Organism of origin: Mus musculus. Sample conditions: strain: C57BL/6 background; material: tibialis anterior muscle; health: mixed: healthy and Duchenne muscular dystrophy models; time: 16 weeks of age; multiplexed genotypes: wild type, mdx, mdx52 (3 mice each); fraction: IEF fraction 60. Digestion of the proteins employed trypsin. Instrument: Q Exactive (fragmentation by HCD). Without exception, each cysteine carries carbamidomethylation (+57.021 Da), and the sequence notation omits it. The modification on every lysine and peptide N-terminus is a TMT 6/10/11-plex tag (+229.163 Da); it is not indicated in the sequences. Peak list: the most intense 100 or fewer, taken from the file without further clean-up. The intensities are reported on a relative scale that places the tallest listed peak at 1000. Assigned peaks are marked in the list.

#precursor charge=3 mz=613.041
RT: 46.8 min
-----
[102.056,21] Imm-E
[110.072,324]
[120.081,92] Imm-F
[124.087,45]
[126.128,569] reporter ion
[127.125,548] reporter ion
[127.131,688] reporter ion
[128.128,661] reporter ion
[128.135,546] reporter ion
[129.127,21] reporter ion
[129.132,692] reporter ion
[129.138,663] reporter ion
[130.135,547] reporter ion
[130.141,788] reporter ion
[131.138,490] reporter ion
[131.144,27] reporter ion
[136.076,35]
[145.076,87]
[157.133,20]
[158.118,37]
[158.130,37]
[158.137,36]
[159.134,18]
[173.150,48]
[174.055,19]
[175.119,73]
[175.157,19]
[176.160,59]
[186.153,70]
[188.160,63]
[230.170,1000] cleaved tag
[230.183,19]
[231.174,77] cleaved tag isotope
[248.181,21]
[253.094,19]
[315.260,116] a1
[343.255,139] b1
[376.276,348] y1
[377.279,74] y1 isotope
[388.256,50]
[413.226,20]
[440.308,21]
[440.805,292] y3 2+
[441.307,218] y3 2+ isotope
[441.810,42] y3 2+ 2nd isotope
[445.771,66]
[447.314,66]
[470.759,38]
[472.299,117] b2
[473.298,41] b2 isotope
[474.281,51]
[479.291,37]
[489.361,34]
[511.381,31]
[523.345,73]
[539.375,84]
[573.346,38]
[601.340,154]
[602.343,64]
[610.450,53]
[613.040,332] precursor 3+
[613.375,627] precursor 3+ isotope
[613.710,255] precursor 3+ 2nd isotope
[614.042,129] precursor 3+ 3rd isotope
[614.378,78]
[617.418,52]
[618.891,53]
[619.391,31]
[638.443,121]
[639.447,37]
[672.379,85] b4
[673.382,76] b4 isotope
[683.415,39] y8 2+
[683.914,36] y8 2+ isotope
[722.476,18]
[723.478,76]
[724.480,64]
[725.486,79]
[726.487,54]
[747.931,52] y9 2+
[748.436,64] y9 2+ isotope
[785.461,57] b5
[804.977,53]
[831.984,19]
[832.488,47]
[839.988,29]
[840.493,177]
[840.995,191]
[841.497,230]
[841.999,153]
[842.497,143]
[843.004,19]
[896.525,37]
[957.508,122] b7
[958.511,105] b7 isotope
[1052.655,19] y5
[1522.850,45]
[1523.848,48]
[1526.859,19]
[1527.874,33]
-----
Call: LEAELGDFKK (85%); or LEEALGDFKK (10%)
Two adjacent residues could be the other way round.
Calculated monoisotopic mass: 1836.0965 Da | Share of listed intensity explained: 74% | Bond coverage: 6 of 9 | From protein: Nesprin-3 (Syne3, Q4FZC9) | Location: 340-349 | Species: Mus musculus | Observed mass: 1836.101 Da | Specificity: one end was not made by the enzyme